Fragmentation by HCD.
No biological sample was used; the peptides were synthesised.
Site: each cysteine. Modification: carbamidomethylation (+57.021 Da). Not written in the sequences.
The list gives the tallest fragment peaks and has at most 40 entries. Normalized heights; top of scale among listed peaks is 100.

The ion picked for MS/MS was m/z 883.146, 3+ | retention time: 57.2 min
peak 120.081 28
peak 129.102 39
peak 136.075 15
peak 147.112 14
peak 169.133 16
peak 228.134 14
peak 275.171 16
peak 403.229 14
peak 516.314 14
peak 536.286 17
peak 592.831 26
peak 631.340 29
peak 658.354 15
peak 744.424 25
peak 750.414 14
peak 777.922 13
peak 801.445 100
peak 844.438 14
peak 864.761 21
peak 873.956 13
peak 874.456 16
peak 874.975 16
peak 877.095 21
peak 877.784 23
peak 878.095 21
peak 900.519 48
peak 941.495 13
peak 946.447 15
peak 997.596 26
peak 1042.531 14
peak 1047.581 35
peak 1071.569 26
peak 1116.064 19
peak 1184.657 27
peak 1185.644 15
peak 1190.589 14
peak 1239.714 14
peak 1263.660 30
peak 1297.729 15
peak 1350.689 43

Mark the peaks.
mz,ion
147.112,y1 +K
275.171,y2 +Q
403.229,y3 +Q
516.314,y4 +I
631.340,y5 +D
744.424,y6 +L
801.445,y7 +G
900.519,y8 +V
1047.581,y9 +F
1263.660,y11 +SE
1350.689,y12 +S
844.438,b8
1071.569,b10 +IN
536.286,b10^2
1184.657,b11 +L
592.831,b11^2
1297.729,b12 +I
874.456,b16^2
129.102,y1-H2O
1116.064,y20-NH3^2
228.134,int IN
120.081,imm(F)

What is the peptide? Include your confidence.
ALKSEDLSINLISSEFVGLDIQQK
Posterior probability: 0.99
Other candidates: none found

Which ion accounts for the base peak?
For m/z 801.445, the assignment is y7: the last 7 residues (GLDIQQK), charge 1+.

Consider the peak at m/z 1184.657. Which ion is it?
The signal at m/z 1184.657 is annotated b11: the first 11 residues (ALKSEDLSINL), charge 1+.

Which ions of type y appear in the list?
y1, y2, y3, y4, y5, y6, y7, y8, y9, y11 and y12.

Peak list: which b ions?
b8, b10, b11, b12 and b16.